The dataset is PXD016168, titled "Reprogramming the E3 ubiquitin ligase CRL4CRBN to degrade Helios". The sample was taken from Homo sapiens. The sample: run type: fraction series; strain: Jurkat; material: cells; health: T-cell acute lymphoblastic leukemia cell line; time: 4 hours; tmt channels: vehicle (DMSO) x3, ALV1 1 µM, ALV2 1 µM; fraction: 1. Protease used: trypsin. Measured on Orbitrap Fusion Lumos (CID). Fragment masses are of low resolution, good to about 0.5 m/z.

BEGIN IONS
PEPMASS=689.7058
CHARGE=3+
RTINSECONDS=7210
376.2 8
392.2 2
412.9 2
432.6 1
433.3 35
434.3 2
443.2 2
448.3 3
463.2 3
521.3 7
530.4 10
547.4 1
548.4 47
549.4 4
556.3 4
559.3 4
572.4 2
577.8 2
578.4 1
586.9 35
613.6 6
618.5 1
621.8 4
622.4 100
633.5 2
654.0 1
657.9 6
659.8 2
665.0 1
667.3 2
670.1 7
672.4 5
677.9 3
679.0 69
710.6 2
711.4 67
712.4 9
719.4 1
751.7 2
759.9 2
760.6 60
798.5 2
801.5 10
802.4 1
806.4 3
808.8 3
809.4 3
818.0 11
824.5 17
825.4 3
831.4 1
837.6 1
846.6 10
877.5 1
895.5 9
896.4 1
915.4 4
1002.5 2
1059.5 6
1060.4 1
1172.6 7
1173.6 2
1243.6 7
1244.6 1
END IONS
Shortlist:
#1 [TMT6plex]-EAELENSGLALYDGK[TMT6plex] 99%
Modifications: a TMT 6/10/11-plex tag on the N-terminus and a TMT 6/10/11-plex tag on K15 | Monoisotopic mass: 2066.0937 Da | Mass error: +0.9 ppm | Bonds covered: 12 of 14 | Measured neutral mass: 2066.096 Da | Residues the ladder does not order: E1-E3
Marked peaks: y1 +K[TMT6plex] at 376.2, y2 +G at 433.3, y3 +D at 548.4, y4 +Y at 711.4, y5 +L at 824.5, y5 2+ at 412.9, y6 +A at 895.5, y6 2+ at 448.3, b3 +[TMT6plex]-EAE at 559.3, b4 +L at 672.4, b5 +E at 801.5, b6 +N at 915.4, b7 +S at 1002.5, b8 +G at 1059.5, b8 2+ at 530.4, b9 +L at 1172.6, b9 2+ at 586.9, b10 +A at 1243.6, b10 2+ at 622.4, b11 2+ +L at 679.0, b12 2+ +Y at 760.6, b13 2+ +D at 818.0, b14 2+ +G at 846.6, y5-H2O at 806.4, b8-H2O 2+ at 521.3, y2 13C at 434.3, y3 13C at 549.4, y4 13C at 712.4, b5 13C at 802.4, y5 13C at 825.4, y6 13C at 896.4, b8 13C at 1060.4, b9 13C at 1173.6, b10 13C at 1244.6